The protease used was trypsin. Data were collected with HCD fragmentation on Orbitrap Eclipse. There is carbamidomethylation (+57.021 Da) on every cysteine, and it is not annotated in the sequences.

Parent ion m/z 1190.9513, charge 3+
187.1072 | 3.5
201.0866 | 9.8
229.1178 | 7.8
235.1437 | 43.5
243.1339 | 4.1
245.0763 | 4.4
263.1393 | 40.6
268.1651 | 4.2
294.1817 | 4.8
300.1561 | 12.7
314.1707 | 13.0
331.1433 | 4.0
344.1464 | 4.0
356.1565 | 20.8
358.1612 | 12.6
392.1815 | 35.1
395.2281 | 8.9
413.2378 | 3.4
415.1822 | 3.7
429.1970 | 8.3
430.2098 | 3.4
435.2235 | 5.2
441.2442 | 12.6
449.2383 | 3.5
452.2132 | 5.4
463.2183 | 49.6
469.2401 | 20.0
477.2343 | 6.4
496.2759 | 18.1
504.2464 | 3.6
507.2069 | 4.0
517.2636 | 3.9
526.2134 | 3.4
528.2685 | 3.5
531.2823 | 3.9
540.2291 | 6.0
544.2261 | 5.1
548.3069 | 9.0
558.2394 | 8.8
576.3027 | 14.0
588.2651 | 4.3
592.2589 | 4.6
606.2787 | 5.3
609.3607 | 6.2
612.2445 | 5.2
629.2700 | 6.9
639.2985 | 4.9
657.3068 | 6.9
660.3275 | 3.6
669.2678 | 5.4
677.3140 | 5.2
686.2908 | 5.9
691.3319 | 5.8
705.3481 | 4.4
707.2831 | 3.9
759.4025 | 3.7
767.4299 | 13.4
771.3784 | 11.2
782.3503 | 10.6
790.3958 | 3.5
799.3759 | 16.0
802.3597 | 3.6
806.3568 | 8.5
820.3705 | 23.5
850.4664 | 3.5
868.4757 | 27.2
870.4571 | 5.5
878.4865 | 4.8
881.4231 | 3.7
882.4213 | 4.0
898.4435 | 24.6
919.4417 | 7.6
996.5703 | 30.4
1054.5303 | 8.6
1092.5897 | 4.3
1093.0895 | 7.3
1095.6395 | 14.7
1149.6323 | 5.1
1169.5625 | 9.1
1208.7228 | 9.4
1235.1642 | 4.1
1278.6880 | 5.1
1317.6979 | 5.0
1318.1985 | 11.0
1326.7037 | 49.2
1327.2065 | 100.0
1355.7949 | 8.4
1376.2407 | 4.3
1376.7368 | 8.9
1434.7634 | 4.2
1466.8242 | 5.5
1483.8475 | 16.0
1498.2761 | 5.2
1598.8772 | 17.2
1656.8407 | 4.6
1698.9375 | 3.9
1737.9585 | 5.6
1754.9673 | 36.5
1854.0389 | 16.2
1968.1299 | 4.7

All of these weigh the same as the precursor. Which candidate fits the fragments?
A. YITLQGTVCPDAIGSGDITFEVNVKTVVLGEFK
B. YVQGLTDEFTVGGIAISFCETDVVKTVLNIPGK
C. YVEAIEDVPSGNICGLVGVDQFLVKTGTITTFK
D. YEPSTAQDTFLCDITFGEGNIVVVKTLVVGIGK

Chosen: C (YVEAIEDVPSGNICGLVGVDQFLVKTGTITTFK).

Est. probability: 99%
Peak annotations:
201.0866  EA internal
229.1178  VE internal
235.1437  a2
243.1339  IE internal
245.0763  ED internal
263.1393  b2
294.1817  y2
300.1561  VEA internal
314.1707  EAI internal
331.1433  ICG internal
344.1464  EDV internal
356.1565  PSGN internal
358.1612  IED internal
392.1815  b3
395.2281  y3
413.2378  VEAI internal
429.1970  AIED internal
430.2098  CGLV internal
435.2235  a4
463.2183  b4
469.2401  PSGNI internal
496.2759  y4
504.2464  DQFL internal
548.3069  a5
576.3027  b5
609.3607  y5
629.2700  PSGNIC internal
705.3481  b6
767.4299  y7
802.3597  b7-H2O
820.3705  b7
850.4664  y8-H2O
868.4757  y8
919.4417  b8
996.5703  y9
1092.5897  y20²⁺
1093.0895  y20²⁺+i
1095.6395  y10
1208.7228  y11
1317.6979  y25-H2O²⁺
1318.1985  y25-NH3²⁺
1326.7037  y25²⁺
1327.2065  y25²⁺+i
1355.7949  y12
1376.2407  y26²⁺
1376.7368  y26²⁺+i
1466.8242  y13-NH3
1483.8475  y13
1498.2761  y28²⁺
1598.8772  y14
1754.9673  y16
1854.0389  y17